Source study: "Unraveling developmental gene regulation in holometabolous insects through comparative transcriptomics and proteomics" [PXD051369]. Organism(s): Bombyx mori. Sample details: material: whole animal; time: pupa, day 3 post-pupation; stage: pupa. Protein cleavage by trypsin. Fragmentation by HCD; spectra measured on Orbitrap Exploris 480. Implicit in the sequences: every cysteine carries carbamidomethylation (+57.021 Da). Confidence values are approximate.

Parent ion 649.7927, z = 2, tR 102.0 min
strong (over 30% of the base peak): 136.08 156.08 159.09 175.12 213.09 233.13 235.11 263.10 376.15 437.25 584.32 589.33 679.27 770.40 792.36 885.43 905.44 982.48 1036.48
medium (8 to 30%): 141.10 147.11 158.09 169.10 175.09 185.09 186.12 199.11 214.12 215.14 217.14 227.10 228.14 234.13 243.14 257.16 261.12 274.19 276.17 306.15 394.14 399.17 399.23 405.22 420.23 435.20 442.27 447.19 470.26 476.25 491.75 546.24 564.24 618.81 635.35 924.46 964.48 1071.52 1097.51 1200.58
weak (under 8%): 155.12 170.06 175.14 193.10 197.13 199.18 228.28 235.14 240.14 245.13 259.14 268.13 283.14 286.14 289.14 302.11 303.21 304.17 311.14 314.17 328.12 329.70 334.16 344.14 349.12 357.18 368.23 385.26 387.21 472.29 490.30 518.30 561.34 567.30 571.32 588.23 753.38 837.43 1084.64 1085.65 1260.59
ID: DFMILDEEMR
Conf.: firm
Modifications: none
Elemental formula: C55H87N13O19S2
Calculated monoisotopic mass: 1297.5683 Da
Matched intensity: 28%
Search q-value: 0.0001
Measured neutral mass: 1297.571 Da
Residues whose order the peaks leave open: D1-F2, E8-M9
Identified fragments: 175.12 y1, 435.20 y3, 564.24 y4, 679.27 y5, 792.36 y6, 905.44 y7, 1036.48 y8, 263.10 b2, 394.14 b3, 158.09 y1-NH3, 289.14 y2-NH3, 546.24 y4-H2O, 235.11 a2
Another precursor seems to contribute: FKELAPYDPDWFYVR, charge 3, m/z 649.32; its peaks: 274.19 y2, 276.17 b2, 405.22 b3, 437.25 y3, 584.32 y4, 589.33 b5, 770.40 y5, 885.43 y6, 964.48 b8, 982.48 y7, 1097.51 y8